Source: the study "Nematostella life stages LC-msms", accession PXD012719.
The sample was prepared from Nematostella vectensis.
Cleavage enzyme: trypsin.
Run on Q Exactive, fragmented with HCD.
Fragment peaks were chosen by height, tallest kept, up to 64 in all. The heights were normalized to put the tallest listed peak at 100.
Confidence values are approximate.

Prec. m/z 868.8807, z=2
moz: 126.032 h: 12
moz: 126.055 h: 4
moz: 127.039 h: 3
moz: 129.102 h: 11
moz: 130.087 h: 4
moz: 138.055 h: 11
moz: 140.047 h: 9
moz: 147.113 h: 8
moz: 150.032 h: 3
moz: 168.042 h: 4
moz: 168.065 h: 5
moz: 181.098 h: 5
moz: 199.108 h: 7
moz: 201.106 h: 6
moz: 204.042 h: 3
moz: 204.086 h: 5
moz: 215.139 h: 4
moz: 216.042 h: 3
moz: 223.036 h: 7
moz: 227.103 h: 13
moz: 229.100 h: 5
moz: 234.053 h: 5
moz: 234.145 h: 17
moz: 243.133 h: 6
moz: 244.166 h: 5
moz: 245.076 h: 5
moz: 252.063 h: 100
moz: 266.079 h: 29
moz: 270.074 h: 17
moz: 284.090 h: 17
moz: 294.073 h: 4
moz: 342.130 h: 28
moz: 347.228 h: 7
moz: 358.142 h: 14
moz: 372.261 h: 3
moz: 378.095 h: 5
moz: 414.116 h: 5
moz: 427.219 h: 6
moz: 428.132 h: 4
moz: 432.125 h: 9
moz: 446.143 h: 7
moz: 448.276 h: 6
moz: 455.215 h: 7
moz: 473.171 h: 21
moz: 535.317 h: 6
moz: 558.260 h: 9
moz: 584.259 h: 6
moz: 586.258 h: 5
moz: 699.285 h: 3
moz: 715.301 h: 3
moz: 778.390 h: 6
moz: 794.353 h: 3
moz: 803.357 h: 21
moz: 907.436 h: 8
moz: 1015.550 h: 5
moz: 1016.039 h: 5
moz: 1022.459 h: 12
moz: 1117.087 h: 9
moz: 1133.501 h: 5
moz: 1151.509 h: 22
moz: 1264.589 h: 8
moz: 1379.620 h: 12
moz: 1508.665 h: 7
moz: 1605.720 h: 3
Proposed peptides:
- MPEDIEDENESTLSK: 0.99
Modified residues: none | Monoisotopic mass: 1735.7458 Da | Intensity explained: 43% | Bond coverage: 12 of 14 | From protein: Hypoxia up-regulated protein 1 (NEMVEDRAFT_v1g172038, A7SM46) | Taxon: Nematostella vectensis | Residues whose order the peaks leave open: N9-S11
Explained peaks: 342.130 (internal PED), 1151.509 (y10), 803.357 (y14²⁺), 473.171 (b4), 234.145 (y2), 358.142 (b3), 1022.459 (y9), 1379.620 (y12), 129.102 (y1-H2O), 558.260 (a5), 147.113 (y1), 907.436 (y8), 1264.589 (y11), 1508.665 (y13), 347.228 (y3), 455.215 (internal PEDI), 201.106 (a2), 584.259 (internal PEDIE), 778.390 (y7), 448.276 (y4), 586.258 (b5), 229.100 (b2), 1133.501 (y10-H2O), 130.087 (y1-NH3), 699.285 (internal PEDIED), 1605.720 (y14), 794.353 (y14-H2O²⁺), 715.301 (b6)